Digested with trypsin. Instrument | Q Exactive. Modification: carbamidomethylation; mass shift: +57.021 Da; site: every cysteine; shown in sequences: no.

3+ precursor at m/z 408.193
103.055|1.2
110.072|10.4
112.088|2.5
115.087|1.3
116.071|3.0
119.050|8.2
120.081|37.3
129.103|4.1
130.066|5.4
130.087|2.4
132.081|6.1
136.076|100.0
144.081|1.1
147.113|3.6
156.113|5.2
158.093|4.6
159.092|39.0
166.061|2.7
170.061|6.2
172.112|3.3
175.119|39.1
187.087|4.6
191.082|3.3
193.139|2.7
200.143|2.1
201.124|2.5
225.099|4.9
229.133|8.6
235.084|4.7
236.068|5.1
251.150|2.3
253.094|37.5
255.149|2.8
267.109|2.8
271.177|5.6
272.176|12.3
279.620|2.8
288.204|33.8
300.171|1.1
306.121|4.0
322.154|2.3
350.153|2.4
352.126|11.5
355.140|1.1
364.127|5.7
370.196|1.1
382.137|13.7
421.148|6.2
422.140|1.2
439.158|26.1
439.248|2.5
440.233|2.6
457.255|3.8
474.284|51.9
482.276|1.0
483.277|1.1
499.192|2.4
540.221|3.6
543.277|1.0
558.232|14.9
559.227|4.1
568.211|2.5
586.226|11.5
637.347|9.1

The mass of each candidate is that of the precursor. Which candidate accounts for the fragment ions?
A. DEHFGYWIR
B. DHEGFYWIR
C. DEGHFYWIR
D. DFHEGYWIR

DHEGFYWIR, candidate B.

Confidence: 99%
What each peak is:
136.08,immonium Y
474.28,y3
175.12,y1
159.09,immonium W
253.09,b2
120.08,immonium F
288.20,y2
439.16,b4
558.23,a5
382.14,b3
272.18,internal WI-CO
586.23,b5
110.07,immonium H
637.35,y4
229.13,y3-NH3²⁺
421.15,b4-H2O
364.13,b3-H2O
271.18,y2-NH3
225.10,a2
235.08,b2-H2O
158.09,y1-NH3
457.26,y3-NH3
267.11,internal HE
112.09,immonium R-NH3
568.21,b5-H2O
350.15,internal YW
322.15,internal YW-CO
300.17,internal WI